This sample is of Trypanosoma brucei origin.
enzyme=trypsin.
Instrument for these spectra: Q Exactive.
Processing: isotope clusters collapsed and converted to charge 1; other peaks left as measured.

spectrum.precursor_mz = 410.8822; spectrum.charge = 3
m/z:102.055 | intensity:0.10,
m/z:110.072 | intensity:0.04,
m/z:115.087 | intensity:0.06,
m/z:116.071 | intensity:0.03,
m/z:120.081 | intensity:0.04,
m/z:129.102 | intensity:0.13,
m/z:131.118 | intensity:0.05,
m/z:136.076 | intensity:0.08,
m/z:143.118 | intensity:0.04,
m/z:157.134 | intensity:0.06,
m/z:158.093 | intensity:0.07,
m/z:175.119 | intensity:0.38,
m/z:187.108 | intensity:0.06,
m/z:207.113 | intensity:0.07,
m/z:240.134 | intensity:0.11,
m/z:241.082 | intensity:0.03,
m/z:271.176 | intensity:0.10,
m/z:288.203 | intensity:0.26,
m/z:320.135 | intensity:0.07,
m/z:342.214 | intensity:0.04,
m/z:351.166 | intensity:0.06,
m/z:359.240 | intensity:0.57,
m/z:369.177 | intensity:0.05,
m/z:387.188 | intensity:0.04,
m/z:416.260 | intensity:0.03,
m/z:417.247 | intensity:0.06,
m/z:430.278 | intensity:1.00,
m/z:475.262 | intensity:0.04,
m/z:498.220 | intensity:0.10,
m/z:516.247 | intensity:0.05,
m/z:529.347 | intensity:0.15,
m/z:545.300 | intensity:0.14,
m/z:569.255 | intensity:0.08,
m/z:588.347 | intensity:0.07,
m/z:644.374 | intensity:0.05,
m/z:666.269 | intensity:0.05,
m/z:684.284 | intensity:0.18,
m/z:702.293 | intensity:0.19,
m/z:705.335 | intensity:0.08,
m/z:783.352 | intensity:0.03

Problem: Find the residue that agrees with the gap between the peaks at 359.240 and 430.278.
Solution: The gap amounts to 71.038; the matching residue is alanine (A) at residue mass 71.037.

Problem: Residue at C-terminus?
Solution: Arginine [R].

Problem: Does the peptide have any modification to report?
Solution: None to report.

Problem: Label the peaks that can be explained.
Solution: a1 at 102.055, y1-NH3 at 158.093, y1 at 175.119, b2-H2O at 240.134, y2-NH3 at 271.176, y2 at 288.203, y3-NH3 at 342.214, y3 at 359.240, b3-H2O at 369.177, b3 at 387.188, y4 at 430.278, b4-H2O at 498.220, y5 at 529.347, b5-H2O at 569.255, y6 at 644.374, b6-H2O at 684.284, b6 at 702.293, b7-H2O at 783.352

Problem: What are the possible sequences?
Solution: EKEEADVAALR 99%

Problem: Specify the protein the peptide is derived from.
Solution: Trichohyalin-plectin-homology domain-containing protein (Tb11.01.2800, Q383H7), residues 185 to 195.

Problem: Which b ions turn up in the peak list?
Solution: b3 and b6.

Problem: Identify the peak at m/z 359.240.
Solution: The signal at m/z 359.240 corresponds to y3, namely the last 3 residues (ALR), charge 1+.